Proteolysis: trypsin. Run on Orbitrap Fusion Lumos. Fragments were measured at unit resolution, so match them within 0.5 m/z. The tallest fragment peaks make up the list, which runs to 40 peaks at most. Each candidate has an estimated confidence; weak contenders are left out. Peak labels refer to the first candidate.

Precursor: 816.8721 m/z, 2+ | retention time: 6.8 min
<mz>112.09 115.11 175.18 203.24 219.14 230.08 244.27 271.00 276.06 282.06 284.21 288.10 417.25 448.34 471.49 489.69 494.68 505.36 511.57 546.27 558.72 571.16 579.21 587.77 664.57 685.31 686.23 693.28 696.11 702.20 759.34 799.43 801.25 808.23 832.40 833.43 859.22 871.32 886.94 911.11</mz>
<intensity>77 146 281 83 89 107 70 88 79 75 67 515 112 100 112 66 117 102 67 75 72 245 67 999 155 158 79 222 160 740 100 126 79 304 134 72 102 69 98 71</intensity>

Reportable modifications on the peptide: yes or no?
Nope.

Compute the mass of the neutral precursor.
The value is 1631.730 Da, the product of (m/z − 1.00728) and 2.

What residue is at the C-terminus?
Arginine [R].

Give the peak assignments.
175.18 -> y(1)+ +R | 288.10 -> y(2)+ +L | 417.25 -> y(3)+ +E | 571.16 -> y(5)+ +PG | 685.31 -> y(6)+ +N | 832.40 -> y(7)+ +F | 494.68 -> y(8)++ +R | 587.77 -> y(10)++ +GE | 702.20 -> y(13)++ +GGD | 115.11 -> b(2)+ +GG | 230.08 -> b(3)+ +D | 801.25 -> b(9)+ | 808.23 -> prec-H2O++ | 686.23 -> y(6)+ 13C | 833.43 -> y(7)+ 13C

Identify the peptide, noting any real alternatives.
GGDGGDGERFNPGELR
Reliability: almost certain, 99%
Other possibilities: none close

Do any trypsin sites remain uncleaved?
The number of missed sites is 1: after R9.

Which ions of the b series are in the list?
b2, b3 and b9.

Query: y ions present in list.
y1, y2, y3, y5, y6, y7, y8, y10 and y13.

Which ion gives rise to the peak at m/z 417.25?
m/z 417.25 corresponds to y(3)+, i.e. the last 3 residues (ELR), charge 1+.